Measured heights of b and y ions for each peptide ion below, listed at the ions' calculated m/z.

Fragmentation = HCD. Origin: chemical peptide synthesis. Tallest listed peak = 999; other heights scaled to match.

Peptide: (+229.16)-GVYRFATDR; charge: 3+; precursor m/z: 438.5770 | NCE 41
175.119	999	y1
287.192	410	b1
290.146	90	y2
353.216	190	b4++
386.260	769	b2
391.194	190	y3
426.750	40	b5++
462.231	350	y4
464.735	30	y7++
514.270	20	y8++
549.323	220	b3
609.299	509	y5

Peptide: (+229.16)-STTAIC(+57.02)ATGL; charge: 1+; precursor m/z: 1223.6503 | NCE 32
290.171	20	y3
317.202	120	b1
418.250	150	b2
519.298	350	b3
521.239	20	y5
590.335	999	b4
703.419	739	b5
863.449	500	b6
934.487	320	b7
1035.534	220	b8
1092.556	90	b9

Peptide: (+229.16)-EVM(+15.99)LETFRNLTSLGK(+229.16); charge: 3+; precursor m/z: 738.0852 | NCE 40
359.213	999	b1
376.276	500	y1
433.297	709	y2
458.281	480	b2
546.381	340	y3
559.348	50	y8++
605.317	160	b3
632.882	210	y9++
633.413	599	y4
683.406	330	y10++
718.401	90	b4
734.461	589	y5
747.927	110	y11++
804.470	220	y12++
847.443	40	b5
847.545	140	y6
927.521	30	y14++
948.491	70	b6
961.588	300	y7
1095.559	20	b7
1478.787	20	b10
1836.973	130	b14

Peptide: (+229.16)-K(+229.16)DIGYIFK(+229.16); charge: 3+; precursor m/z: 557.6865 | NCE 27
294.218	40	b1++
351.731	999	b2++
376.276	120	y1
408.273	340	b3++
436.784	170	b4++
518.316	460	b5++
523.344	390	y2
574.858	509	b6++
636.428	180	y3
648.392	100	b7++
799.492	60	y4
856.513	140	y5
969.597	190	y6

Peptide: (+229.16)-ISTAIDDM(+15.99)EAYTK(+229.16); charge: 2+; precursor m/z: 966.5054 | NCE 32
343.254	999	b1
376.276	729	y1
430.286	450	b2
477.323	669	y2
531.334	430	b3
602.371	809	b4
640.387	470	y3
711.424	539	y4
715.455	539	b5
830.482	879	b6
840.466	210	y5
945.509	909	b7
987.502	220	y6
1092.544	40	b8
1102.529	190	y7
1217.556	150	y8
1221.587	100	b9
1292.624	90	b10
1330.640	90	y9
1401.677	70	y10
1455.688	50	b11
1502.725	40	y11
1556.735	40	b12
1589.757	140	y12